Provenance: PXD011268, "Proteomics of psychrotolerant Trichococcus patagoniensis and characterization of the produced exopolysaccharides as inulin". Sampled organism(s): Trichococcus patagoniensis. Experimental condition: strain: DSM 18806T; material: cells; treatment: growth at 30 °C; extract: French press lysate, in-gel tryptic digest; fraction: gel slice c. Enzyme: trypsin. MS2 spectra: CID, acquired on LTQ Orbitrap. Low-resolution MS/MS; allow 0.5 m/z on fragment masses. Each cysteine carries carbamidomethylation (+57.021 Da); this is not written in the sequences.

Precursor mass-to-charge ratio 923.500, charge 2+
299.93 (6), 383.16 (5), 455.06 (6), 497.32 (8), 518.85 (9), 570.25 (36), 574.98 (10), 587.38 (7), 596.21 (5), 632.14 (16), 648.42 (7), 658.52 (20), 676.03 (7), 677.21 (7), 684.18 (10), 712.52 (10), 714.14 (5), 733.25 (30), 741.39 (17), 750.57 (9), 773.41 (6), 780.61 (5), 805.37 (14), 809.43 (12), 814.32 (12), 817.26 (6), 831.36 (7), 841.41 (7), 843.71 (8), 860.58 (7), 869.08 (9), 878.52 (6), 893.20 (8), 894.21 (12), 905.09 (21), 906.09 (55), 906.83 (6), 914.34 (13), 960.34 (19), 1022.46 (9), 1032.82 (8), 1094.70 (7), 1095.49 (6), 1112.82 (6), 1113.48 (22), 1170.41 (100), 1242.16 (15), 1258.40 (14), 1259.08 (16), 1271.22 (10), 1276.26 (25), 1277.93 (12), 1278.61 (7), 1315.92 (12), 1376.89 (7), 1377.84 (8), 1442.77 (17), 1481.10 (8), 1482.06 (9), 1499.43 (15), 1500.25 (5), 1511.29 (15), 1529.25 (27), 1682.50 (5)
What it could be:
1. AFQGGNTPLNIYGPVGIK - 0.99
Monoisotopic mass: 1844.9785 Da | Share of listed intensity explained: 47% | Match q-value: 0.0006 | Organism: Trichococcus patagoniensis
Peak annotations:
  299.93 y3-NH3
  570.25 y6
  574.98 b6
  676.03 b7
  684.18 y13-H2O^2+
  733.25 y7
  741.39 y15-H2O^2+
  750.57 y15^2+
  773.41 b8
  805.37 y16-H2O^2+
  814.32 y16^2+
  914.34 precursor-H2O^2+
  960.34 y9
  1113.48 b11
  1170.41 y11
  1258.40 b12-H2O
  1276.26 b12
  1442.77 y14
  1499.43 y15
  1500.25 y15 13C
  1682.50 b17-NH3